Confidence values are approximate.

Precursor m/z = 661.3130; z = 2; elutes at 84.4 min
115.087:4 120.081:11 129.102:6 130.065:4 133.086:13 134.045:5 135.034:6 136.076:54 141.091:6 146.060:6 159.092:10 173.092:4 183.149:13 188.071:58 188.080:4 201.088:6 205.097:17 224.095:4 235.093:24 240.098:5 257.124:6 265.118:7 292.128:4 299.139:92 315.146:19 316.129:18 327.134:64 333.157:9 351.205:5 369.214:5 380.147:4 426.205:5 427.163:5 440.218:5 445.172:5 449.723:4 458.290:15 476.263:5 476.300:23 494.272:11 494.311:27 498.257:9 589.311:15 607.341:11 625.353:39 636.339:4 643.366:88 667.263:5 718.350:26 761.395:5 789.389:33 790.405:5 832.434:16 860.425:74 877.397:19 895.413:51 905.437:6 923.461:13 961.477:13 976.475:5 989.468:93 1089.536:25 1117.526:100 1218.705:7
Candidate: RLFGDEAAEQW, very high, 99%
Modifications: none
Molecular formula: C59H84N16O19
Intensity explained: 39%
Backbone bonds with an ion: 6 of 10
Protein match: Peroxisomal leader peptide-processing protease (TYSND1, Q2T9J0)
Location: 149-159
Protein's organism: Homo sapiens
Measured neutral mass: 1320.611 Da
Order not shown by the fragments: R1-D5
Peak labels: F immonium at 120.081 | W immonium at 159.092 | y1+ at 205.097 | y2-H2O+ at 315.146 | y2-NH3+ at 316.129 | y2+ at 333.157 | y3-NH3+ at 445.172 | b5+ at 589.311 | b6+ at 718.350 | a7+ at 761.395 | b7+ at 789.389 | a8+ at 832.434 | b8+ at 860.425 | a9+ at 961.477 | b9+ at 989.468 | a10+ at 1089.536 | b10+ at 1117.526

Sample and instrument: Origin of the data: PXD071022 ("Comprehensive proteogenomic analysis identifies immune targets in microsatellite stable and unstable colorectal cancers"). organism=Homo sapiens. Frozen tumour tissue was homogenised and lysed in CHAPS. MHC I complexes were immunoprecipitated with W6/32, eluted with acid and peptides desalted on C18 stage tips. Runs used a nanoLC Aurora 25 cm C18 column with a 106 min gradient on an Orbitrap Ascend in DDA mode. Sample conditions: material: primary tumor tissue (colon); clinical group: mucinous adenocarcinoma; extract: HLA class I peptides (W6/32 immunoprecipitation). Proteolytic digestion was not part of the sample preparation. The data come from Orbitrap Ascend.